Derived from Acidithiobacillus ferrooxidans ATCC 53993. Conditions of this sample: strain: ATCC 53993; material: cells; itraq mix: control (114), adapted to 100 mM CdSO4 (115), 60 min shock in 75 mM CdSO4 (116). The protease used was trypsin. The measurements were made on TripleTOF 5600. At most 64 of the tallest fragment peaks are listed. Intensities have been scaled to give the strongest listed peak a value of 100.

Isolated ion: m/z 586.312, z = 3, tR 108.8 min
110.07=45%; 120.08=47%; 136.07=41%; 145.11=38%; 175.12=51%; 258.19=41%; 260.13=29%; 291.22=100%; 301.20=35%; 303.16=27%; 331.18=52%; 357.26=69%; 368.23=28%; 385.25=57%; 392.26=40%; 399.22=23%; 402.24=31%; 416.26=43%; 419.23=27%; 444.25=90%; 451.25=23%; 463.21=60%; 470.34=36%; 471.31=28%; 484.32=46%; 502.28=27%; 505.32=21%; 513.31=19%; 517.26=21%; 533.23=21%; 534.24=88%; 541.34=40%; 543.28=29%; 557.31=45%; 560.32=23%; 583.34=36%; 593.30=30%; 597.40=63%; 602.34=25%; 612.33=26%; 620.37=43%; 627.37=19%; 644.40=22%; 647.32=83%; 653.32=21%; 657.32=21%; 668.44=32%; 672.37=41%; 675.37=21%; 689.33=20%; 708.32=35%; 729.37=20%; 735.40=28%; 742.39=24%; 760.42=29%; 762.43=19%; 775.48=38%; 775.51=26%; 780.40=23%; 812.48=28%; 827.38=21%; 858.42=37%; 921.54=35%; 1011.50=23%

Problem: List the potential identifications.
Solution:
  [iTRAQ4plex]-GM[Oxidation]NALIVYDDLTK[iTRAQ4plex] (0.99)

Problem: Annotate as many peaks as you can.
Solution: [(291.22, "y1"), (534.24, "b4"), (647.32, "b5"), (463.21, "b3"), (620.37, "y4"), (136.07, "Y immonium"), (392.26, "y2"), (760.42, "b6"), (735.40, "y5")]

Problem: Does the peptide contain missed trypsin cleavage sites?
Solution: No missed cleavages.

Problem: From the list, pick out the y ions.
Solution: y1, y2, y4 and y5.